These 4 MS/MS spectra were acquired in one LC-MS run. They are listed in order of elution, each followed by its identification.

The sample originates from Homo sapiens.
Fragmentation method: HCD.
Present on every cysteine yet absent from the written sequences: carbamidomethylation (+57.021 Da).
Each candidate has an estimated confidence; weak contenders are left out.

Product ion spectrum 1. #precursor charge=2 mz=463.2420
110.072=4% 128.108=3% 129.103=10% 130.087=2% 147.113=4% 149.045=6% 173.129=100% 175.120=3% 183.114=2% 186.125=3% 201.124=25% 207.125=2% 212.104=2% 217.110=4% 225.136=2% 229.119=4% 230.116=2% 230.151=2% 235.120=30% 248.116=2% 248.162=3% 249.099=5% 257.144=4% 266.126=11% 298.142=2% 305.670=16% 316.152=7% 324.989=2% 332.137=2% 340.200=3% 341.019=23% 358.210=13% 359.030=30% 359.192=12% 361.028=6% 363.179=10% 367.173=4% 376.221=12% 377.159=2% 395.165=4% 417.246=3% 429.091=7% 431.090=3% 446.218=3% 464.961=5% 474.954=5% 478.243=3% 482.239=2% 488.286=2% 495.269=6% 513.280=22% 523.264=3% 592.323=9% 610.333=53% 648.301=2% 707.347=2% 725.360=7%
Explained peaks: 147.113 is y1 | 248.162 is y2 | 376.221 is y3 | 513.280 is y4 | 257.144 is y4^2+ | 610.333 is y5 | 305.670 is y5^2+ | 725.360 is y6 | 201.124 is b2 | 316.152 is b3 | 129.103 is y1-18 | 130.087 is y1-17 | 230.151 is y2-18 | 358.210 is y3-18 | 359.192 is y3-17 | 495.269 is y4-18 | 592.323 is y5-18 | 707.347 is y6-18 | 183.114 is b2-18 | 298.142 is b3-18 | 173.129 is a2 | 207.125 is int PH-28 | 212.104 is int QT-18 | 229.119 is int LD | 230.116 is int QT | 235.120 is int PH | 266.126 is int HQ | 363.179 is int PHQ | 367.173 is int HQT | 110.072 is immonium H
Candidates: {"SLDPHQTK": "confident"}
From protein: Signal transducer and activator of transcription 2 (STAT2, P52630)
Species: Homo sapiens

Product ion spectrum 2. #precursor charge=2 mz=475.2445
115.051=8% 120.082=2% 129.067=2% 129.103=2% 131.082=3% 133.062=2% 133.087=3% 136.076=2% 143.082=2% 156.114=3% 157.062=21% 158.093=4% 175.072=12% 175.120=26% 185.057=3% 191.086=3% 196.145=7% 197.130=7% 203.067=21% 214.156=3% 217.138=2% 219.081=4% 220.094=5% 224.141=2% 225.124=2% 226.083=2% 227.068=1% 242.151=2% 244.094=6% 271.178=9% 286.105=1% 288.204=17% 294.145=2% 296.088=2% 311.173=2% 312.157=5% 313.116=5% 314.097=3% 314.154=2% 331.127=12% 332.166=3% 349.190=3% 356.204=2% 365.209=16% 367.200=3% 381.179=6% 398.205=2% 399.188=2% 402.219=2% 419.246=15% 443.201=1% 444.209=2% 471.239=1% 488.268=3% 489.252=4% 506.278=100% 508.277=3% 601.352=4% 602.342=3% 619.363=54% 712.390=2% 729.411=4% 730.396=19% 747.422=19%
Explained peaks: 175.120 is y1 | 288.204 is y2 | 419.246 is y3 | 506.278 is y4 | 619.363 is y5 | 747.422 is y6 | 203.067 is b2 | 331.127 is b3 | 444.209 is b4 | 158.093 is y1-17 | 271.178 is y2-17 | 402.219 is y3-17 | 488.268 is y4-18 | 489.252 is y4-17 | 601.352 is y5-18 | 602.342 is y5-17 | 729.411 is y6-18 | 730.396 is y6-17 | 365.209 is y6-18^2+ | 185.057 is b2-18 | 313.116 is b3-18 | 314.097 is b3-17 | 175.072 is a2 | 191.086 is int SM-28 | 214.156 is int QL-28 | 219.081 is int SM | 242.151 is int QL | 244.094 is int DQ | 314.154 is int LSM-18 | 332.166 is int LSM
Candidates: {"SDQLSMLR": "confident"}
From protein: Signal transducer and activator of transcription 2 (STAT2, P52630)
Species: Homo sapiens

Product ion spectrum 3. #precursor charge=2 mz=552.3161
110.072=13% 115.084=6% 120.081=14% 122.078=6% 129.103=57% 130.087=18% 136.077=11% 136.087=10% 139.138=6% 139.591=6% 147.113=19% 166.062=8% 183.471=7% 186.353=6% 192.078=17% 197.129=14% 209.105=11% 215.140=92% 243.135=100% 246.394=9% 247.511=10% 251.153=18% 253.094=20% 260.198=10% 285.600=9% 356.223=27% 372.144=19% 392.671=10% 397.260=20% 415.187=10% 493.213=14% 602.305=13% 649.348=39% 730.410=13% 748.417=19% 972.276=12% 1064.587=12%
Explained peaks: 147.113 is y1 | 260.198 is y2 | 397.260 is y3 | 649.348 is y5 | 748.417 is y6 | 243.135 is b2 | 356.223 is b3 | 129.103 is y1-18 | 130.087 is y1-17 | 730.410 is y6-18 | 215.140 is a2 | 251.153 is int HL | 253.094 is int HD | 110.072 is immonium H
Candidates: {"LELVHDHLK": "confident"}
From protein: Signal transducer and activator of transcription 2 (STAT2, P52630)
Species: Homo sapiens

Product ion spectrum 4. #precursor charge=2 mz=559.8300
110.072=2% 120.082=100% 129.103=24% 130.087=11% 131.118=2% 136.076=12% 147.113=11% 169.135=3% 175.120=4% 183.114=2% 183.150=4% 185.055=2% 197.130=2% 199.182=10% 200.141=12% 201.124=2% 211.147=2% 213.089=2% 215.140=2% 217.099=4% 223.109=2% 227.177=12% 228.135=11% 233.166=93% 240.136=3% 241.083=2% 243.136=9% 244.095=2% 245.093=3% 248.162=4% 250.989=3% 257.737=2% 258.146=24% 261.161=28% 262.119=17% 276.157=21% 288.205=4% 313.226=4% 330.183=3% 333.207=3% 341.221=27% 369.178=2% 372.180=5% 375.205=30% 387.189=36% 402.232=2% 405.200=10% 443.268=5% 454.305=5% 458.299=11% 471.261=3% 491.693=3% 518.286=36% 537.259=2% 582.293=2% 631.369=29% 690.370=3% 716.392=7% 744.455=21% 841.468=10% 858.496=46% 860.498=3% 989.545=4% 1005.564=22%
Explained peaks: 147.113 is y1 | 276.157 is y2 | 405.200 is y3 | 518.286 is y4 | 631.369 is y5 | 744.455 is y6 | 858.496 is y7 | 1005.564 is y8 | 261.161 is b2 | 375.205 is b3 | 129.103 is y1-18 | 130.087 is y1-17 | 258.146 is y2-18 | 387.189 is y3-18 | 841.468 is y7-17 | 471.261 is b4-17 | 233.166 is a2 | 199.182 is int LL-28 | 200.141 is int NL-28 | 215.140 is int LE-28 | 227.177 is int LL | 228.135 is int NL | 243.136 is int LE | 262.119 is int FN | 341.221 is int NLL | 372.180 is int LEE | 454.305 is int NLLL | 120.082 is immonium F
Candidates: {"IFNLLLEEK": "confident"}
From protein: Signal transducer and activator of transcription 2 (STAT2, P52630)
Species: Homo sapiens